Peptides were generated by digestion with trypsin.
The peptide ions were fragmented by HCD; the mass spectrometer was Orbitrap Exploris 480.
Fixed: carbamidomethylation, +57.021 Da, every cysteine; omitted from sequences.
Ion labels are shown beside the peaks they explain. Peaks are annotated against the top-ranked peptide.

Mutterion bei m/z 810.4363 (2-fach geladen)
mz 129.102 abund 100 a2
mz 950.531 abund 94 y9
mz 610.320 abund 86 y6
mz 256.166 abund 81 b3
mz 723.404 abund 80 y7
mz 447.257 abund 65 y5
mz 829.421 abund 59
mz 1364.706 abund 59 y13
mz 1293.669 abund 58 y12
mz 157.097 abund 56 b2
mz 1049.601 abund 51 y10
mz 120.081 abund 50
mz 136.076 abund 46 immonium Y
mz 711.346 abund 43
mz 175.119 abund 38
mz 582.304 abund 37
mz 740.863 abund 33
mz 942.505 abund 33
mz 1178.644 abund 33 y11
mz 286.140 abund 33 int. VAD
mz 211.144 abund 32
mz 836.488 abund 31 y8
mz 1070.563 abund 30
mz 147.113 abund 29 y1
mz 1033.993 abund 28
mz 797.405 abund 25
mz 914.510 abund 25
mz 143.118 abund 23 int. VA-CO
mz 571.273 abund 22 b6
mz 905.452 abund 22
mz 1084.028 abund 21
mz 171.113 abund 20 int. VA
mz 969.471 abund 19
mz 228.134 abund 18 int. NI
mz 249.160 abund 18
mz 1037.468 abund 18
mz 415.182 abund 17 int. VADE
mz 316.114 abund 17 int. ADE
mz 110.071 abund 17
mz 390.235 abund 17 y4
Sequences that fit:
1. GVVADEVNILYGGSVK: 99%
Formula: C72H118N18O24 | Share of listed intensity explained: 66% | Bonds covered: 12 of 15